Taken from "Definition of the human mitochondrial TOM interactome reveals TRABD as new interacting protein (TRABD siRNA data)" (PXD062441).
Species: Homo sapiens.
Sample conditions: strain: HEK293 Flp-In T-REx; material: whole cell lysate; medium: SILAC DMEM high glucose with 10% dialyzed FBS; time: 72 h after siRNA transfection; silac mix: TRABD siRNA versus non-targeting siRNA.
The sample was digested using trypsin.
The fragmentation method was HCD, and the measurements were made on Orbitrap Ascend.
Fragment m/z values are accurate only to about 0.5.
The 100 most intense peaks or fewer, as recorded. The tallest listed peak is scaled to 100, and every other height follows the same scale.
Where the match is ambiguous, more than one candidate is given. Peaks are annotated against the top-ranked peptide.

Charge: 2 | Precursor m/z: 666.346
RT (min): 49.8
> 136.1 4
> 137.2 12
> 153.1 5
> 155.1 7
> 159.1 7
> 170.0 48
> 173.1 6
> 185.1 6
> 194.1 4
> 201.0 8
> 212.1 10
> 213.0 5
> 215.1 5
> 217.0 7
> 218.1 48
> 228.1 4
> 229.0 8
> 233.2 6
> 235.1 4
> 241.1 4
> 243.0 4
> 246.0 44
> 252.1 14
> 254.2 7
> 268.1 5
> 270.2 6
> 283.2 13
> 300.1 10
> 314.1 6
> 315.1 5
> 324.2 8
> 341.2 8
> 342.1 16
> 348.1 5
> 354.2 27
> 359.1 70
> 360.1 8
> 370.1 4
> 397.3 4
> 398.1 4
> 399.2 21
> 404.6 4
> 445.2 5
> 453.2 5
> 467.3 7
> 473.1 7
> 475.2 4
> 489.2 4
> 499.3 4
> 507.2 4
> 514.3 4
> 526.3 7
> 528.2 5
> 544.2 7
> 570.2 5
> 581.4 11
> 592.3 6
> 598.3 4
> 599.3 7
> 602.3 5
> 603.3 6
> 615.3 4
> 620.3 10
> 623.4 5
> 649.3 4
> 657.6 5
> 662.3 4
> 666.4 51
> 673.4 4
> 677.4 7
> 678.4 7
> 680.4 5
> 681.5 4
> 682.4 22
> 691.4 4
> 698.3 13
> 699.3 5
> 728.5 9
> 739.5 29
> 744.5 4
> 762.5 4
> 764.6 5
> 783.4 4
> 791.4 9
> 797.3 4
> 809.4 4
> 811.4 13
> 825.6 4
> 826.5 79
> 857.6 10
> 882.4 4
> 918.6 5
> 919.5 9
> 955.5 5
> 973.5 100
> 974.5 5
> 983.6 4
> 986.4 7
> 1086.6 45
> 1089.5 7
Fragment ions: 155.1 y1 +K[Label:13C(6)15N(2)] | 212.1 y2 +G | 283.2 y3 +A | 354.2 y4 +A | 467.3 y5 +I | 581.4 y6 +N | 682.4 y7 +T | 739.5 y8 +G | 826.5 y9 +S | 973.5 y10 +F | 1086.6 y11 +L | 246.0 b2 +NM | 359.1 b3 +L | 137.2 y1-H2O | 809.4 y9-NH3 | 955.5 y10-H2O | 228.1 b2-H2O | 229.0 b2-NH3 | 341.2 b3-H2O | 342.1 b3-NH3 | 489.2 b4-NH3 | 218.1 a2 | 360.1 b3 iso1 | 974.5 y10 iso1
Interpretation: NMLFSGTNIAAGK[Label:13C(6)15N(2)]
Match confidence: almost certain
Runners-up: n/a
Modifications: a heavy SILAC label on K13; Theoretical neutral mass: 1330.6795 Da; Explained intensity: 52%; Bond coverage: 11 of 12; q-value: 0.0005; Measured neutral mass: 1330.677 Da; Residues the ladder does not order: N1-M2